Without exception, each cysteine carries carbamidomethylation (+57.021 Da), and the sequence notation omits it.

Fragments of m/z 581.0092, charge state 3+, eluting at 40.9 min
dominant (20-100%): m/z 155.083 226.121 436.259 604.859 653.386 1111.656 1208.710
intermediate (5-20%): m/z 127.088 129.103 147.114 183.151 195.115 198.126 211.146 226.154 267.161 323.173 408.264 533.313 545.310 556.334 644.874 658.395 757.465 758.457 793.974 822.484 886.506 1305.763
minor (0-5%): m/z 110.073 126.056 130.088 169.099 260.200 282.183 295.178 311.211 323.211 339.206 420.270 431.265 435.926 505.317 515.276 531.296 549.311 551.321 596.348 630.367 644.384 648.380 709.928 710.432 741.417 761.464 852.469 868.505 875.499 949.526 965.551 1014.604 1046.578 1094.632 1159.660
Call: PGAPLPPPKEVINGNIK (99%)
Modified residues: none; Matched intensity: 90%
Peak annotations: 147.114 is y1 | 260.200 is y2 | 431.265 is y4 | 545.310 is y5 | 658.395 is y6 | 757.465 is y7 | 886.506 is y8 | 1014.604 is y9 | 1111.656 is y10 | 556.334 is y10++ | 1208.710 is y11 | 604.859 is y11++ | 1305.763 is y12 | 653.386 is y12++ | 709.928 is y13++ | 758.457 is y14++ | 793.974 is y15++ | 822.484 is y16++ | 155.083 is b2 | 226.121 is b3 | 323.173 is b4 | 436.259 is b5 | 533.313 is b6 | 630.367 is b7 | 741.417 is b15++ | 129.103 is y1-H2O | 130.088 is y1-NH3 | 868.505 is y8-H2O | 1094.632 is y10-NH3 | 596.348 is y11-NH3++ | 644.384 is y12-H2O++ | 644.874 is y12-NH3++ | 127.088 is a2 | 198.126 is a3 | 295.178 is a4 | 408.264 is a5 | 505.317 is a6 | 169.099 is int. AP | 183.151 is int. PL-CO | 195.115 is int. PP | 211.146 is int. PL | 282.183 is int. APL | 323.211 is int. PPK | 339.206 is int. GAPL | 549.311 is int. PPPKE | 551.321 is int. PPKEV | 648.380 is int. PPPKEV

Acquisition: Source species: Homo sapiens. Precursors were fragmented using HCD.